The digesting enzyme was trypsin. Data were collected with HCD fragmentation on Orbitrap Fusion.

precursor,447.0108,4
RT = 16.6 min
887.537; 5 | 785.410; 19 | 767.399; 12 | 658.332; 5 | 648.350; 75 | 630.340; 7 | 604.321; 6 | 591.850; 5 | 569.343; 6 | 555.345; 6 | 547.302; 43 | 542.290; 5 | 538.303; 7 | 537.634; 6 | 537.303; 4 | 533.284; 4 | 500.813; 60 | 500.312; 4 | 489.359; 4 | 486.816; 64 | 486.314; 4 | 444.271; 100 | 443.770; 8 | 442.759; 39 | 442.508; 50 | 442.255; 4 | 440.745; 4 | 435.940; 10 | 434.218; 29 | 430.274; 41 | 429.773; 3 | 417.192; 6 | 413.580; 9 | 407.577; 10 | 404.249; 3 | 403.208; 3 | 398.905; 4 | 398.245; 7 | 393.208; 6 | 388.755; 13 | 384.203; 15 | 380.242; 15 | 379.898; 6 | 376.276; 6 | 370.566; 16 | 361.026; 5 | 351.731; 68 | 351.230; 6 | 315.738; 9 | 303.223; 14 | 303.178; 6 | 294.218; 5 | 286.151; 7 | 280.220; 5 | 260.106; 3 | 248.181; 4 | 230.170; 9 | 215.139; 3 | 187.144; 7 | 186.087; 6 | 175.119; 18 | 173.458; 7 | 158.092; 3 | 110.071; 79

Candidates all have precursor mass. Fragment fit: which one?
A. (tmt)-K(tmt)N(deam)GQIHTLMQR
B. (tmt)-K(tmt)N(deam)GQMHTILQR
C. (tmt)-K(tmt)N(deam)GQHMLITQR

A - (tmt)-K(tmt)N(deam)GQIHTLMQR. Matching the b and y ions to the spectrum gives 17 for A, 9 for B and 9 for C.

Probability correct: 99%
Peak identities:
- 175.119: y1
- 303.178: y2
- 434.218: y3
- 547.302: y4
- 648.350: y5
- 785.410: y6
- 393.208: y6^2
- 542.290: y9^2
- 294.218: b1^2
- 351.731: b2^2
- 380.242: b3^2
- 887.537: b4
- 444.271: b4^2
- 500.813: b5^2
- 569.343: b6^2
- 379.898: b6^3
- 413.580: b7^3
- 158.092: y1-NH3
- 286.151: y2-NH3
- 417.192: y3-NH3
- 630.340: y5-H2O
- 767.399: y6-H2O
- 384.203: y6-H2O^2
- 440.745: y7-H2O^2
- 533.284: y9-H2O^2
- 442.508: parent-H2O^4
- 442.759: parent-NH3^4
- 186.087: int. GQ
- 187.144: int. TL-CO
- 215.139: int. TL
- 260.106: int. MQ
- 110.071: immonium H
- 230.170: tag ion